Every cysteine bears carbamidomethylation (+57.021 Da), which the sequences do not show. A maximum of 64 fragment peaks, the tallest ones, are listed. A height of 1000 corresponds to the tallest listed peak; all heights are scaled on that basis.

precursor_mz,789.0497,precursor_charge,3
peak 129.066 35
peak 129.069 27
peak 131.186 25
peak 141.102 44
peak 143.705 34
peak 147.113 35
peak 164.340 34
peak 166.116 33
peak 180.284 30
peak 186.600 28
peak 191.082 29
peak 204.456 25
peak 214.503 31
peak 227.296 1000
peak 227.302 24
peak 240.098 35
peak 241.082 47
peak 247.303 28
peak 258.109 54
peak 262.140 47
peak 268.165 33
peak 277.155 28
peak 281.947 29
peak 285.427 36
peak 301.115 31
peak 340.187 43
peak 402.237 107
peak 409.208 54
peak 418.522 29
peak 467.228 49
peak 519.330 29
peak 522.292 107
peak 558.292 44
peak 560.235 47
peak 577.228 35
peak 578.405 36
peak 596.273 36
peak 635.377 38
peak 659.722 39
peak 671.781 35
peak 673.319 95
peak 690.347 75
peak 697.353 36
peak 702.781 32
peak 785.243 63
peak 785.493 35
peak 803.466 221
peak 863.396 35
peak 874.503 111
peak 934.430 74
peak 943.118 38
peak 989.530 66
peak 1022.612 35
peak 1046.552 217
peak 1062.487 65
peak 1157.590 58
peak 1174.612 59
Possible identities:
1) LPEFADW[+3.9949]AQEQGDAPAILFDK [90%]
Modifications: oxidation to kynurenine on W7
Precursor error: -0.1 ppm
Bond coverage: 16 of 20
Protein match: HLA class II histocompatibility antigen, DM alpha chain (HLA-DMA, P28067)
Organism: Homo sapiens
Observed mass: 2364.127 Da
Order not shown by the fragments: L1-E3, F4-A5, P15-A16
Peaks accounted for:
peak 129.066 35 (unknown)
peak 129.069 27 (unknown)
peak 131.186 25 (unknown)
peak 141.102 44 (unknown)
peak 143.705 34 (unknown)
peak 147.113 35 (y1)
peak 164.340 34 (unknown)
peak 166.116 33 (unknown)
peak 180.284 30 (unknown)
peak 186.600 28 (unknown)
peak 191.082 29 (unknown)
peak 204.456 25 (unknown)
peak 214.503 31 (unknown)
peak 227.296 1000 (unknown)
peak 227.302 24 (unknown)
peak 240.098 35 (unknown)
peak 241.082 47 (unknown)
peak 247.303 28 (unknown)
peak 258.109 54 (unknown)
peak 262.140 47 (y2)
peak 268.165 33 (unknown)
peak 277.155 28 (unknown)
peak 281.947 29 (unknown)
peak 285.427 36 (unknown)
peak 301.115 31 (internal-QGD)
peak 340.187 43 (b3)
peak 402.237 107 (y7++)
peak 409.208 54 (y3)
peak 418.522 29 (unknown)
peak 467.228 49 (unknown)
peak 519.330 29 (unknown)
peak 522.292 107 (y4)
peak 558.292 44 (b5)
peak 560.235 47 (internal-PEFAD)
peak 577.228 35 (unknown)
peak 578.405 36 (unknown)
peak 596.273 36 (unknown)
peak 635.377 38 (y5)
peak 659.722 39 (unknown)
peak 671.781 35 (unknown)
peak 673.319 95 (b6)
peak 690.347 75 (unknown)
peak 697.353 36 (unknown)
peak 702.781 32 (unknown)
peak 785.243 63 (unknown)
peak 785.493 35 (unknown)
peak 803.466 221 (y7)
peak 863.396 35 (b7)
peak 874.503 111 (y8)
peak 934.430 74 (b8)
peak 943.118 38 (unknown)
peak 989.530 66 (y9)
peak 1022.612 35 (unknown)
peak 1046.552 217 (y10)
peak 1062.487 65 (b9)
peak 1157.590 58 (y11-NH3)
peak 1174.612 59 (y11)

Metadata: Taxon: Homo sapiens. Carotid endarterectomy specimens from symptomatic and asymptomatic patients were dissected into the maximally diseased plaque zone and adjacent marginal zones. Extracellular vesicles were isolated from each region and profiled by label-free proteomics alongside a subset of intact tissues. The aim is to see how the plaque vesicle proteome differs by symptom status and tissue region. The peptides come from proteins digested with trypsin. The instrument in this experiment was Orbitrap Exploris 480; ions were fragmented by HCD.